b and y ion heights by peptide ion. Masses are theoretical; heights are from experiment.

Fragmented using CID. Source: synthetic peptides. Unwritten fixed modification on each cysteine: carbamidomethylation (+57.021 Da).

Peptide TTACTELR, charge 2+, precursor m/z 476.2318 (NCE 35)
<peaks>
175.119|13.0 = y1
203.103|24.0 = b2
274.140|2.0 = b3
288.203|6.0 = y2
339.666|2.0 = y5++
375.184|23.0 = y6++
417.246|7.0 = y3
425.708|10.0 = y7++
434.170|9.0 = b4
518.293|18.0 = y4
535.218|1.0 = b5
664.261|2.0 = b6
678.324|30.0 = y5
749.361|100.0 = y6
777.345|2.0 = b7
850.409|2.0 = y7
</peaks>

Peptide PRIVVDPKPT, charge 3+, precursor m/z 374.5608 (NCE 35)
<peaks>
120.066|5.0 = y1
173.110|2.0 = y3++
217.118|30.0 = y2
221.637|12.0 = y4++
233.660|13.0 = b4++
254.161|3.0 = b2
279.150|10.0 = y5++
283.195|19.0 = b5++
328.684|5.0 = y6++
340.708|100.0 = b6++
345.213|5.0 = y3
367.245|5.0 = b3
389.235|1.0 = b7++
442.266|53.0 = y4
453.282|4.0 = b8++
466.314|30.0 = b4
501.808|12.0 = b9++
512.811|2.0 = y9++
557.293|19.0 = y5
565.382|7.0 = b5
656.361|4.0 = y6
680.409|6.0 = b6
</peaks>

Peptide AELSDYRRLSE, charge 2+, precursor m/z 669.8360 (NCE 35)
<peaks>
201.087|4.0 = b2
235.092|3.0 = y2
314.171|2.0 = b3
330.693|2.0 = y5++
348.177|14.0 = y3
401.203|1.0 = b4
412.225|90.0 = y6++
469.738|4.0 = y7++
496.251|14.0 = b8++
504.278|8.0 = y4
513.254|4.0 = y8++
516.230|3.0 = b5
552.793|7.0 = b9++
569.796|100.0 = y9++
596.309|22.0 = b10++
634.318|3.0 = y10++
660.379|38.0 = y5
823.442|8.0 = y6
835.394|4.0 = b7
991.496|2.0 = b8
</peaks>

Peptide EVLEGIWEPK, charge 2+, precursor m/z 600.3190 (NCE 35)
<peaks>
229.118|8.0 = b2
244.166|28.0 = y2
342.202|4.0 = b3
373.208|35.0 = y3
429.721|4.0 = y7++
471.245|9.0 = b4
486.263|42.0 = y8++
528.266|2.0 = b5
559.287|88.0 = y4
641.350|10.0 = b6
672.372|13.0 = y5
729.393|100.0 = y6
827.430|13.0 = b7
858.436|41.0 = y7
956.472|13.0 = b8
971.520|35.0 = y8
</peaks>

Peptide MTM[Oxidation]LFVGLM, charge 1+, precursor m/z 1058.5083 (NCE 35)
<peaks>
380.131|2.0 = b3
493.215|3.0 = b4
566.301|3.0 = y5
640.283|12.0 = b5
679.385|3.0 = y6
739.352|35.0 = b6
796.373|14.0 = b7
826.420|1.0 = y7
909.457|100.0 = b8
927.468|1.0 = y8
</peaks>

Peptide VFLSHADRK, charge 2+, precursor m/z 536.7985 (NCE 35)
<peaks>
247.144|52.7 = b2
303.214|56.3 = y2
313.672|10.9 = y5++
357.188|23.6 = y6++
360.228|14.6 = b3
413.730|83.6 = y7++
418.241|14.6 = y3
447.260|9.1 = b4
463.746|25.5 = b8++
487.264|70.9 = y8++
489.278|45.5 = y4
584.319|12.7 = b5
626.337|52.7 = y5
655.356|9.1 = b6
713.369|100.0 = y6
770.383|63.6 = b7
826.453|63.6 = y7
926.484|12.7 = b8
</peaks>

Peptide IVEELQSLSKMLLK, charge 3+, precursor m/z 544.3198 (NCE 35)
<peaks>
213.160|5.0 = b2
342.202|1.0 = b3
580.857|2.0 = y10++
645.378|5.0 = y11++
709.900|100.0 = y12++
759.434|12.0 = y13++
</peaks>

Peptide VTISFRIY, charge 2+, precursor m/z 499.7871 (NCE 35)
<peaks>
182.081|11.0 = y1
201.123|33.0 = b2
295.165|10.0 = y2
299.671|2.0 = y4++
314.207|2.0 = b3
352.708|1.0 = b6++
399.729|40.0 = y6++
401.239|16.0 = b4
409.250|20.0 = b7++
450.253|3.0 = y7++
451.266|11.0 = y3
548.308|2.0 = b5
598.335|32.0 = y4
685.367|75.0 = y5
704.409|11.0 = b6
798.451|100.0 = y6
817.493|27.0 = b7
899.499|7.0 = y7
</peaks>

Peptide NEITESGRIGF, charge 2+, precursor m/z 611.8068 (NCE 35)
<peaks>
223.108|10.0 = y2
244.093|24.0 = b2
336.192|12.0 = y3
357.177|53.0 = b3
444.215|9.0 = b8++
458.225|15.0 = b4
490.264|5.0 = y9++
492.293|9.0 = y4
500.757|8.0 = b9++
529.267|30.0 = b10++
549.314|32.0 = y5
554.785|2.0 = y10++
587.267|9.0 = b5
636.346|42.0 = y6
674.299|9.0 = b6
731.321|2.0 = b7
765.389|29.0 = y7
866.437|100.0 = y8
887.422|27.0 = b8
979.521|41.0 = y9
1000.506|24.0 = b9
1057.527|7.0 = b10
</peaks>

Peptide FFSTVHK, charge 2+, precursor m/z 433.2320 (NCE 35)
<peaks>
147.113|3.0 = y1
284.172|2.0 = y2
295.144|24.0 = b2
359.698|4.0 = y6++
382.176|3.0 = b3
383.240|2.0 = y3
484.288|6.0 = y4
571.320|100.0 = y5
718.388|9.0 = y6
719.351|12.0 = b6
</peaks>

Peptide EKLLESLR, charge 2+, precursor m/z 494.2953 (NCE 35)
<peaks>
175.119|9.0 = y1
242.660|2.0 = b4++
258.145|9.0 = b2
288.203|4.0 = y2
350.697|1.0 = b6++
365.727|2.0 = y6++
371.229|24.0 = b3
375.235|35.0 = y3
429.774|28.0 = y7++
484.313|10.0 = b4
504.278|47.0 = y4
613.356|6.0 = b5
617.362|61.0 = y5
730.446|100.0 = y6
813.472|4.0 = b7
</peaks>

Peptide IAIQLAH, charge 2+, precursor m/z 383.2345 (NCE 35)
<peaks>
156.077|4.0 = y1
185.128|45.0 = b2
227.114|5.0 = y2
291.174|42.0 = y5++
298.213|10.0 = b3
326.692|2.0 = y6++
340.198|12.0 = y3
426.271|6.0 = b4
468.257|27.0 = y4
539.355|3.0 = b5
581.341|100.0 = y5
610.392|2.0 = b6
652.378|22.0 = y6
</peaks>

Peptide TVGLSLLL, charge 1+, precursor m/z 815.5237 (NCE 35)
<peaks>
371.229|6.2 = b4
445.302|6.2 = y4
458.261|6.2 = b5
571.345|53.1 = b6
615.408|25.0 = y6
684.429|100.0 = b7
</peaks>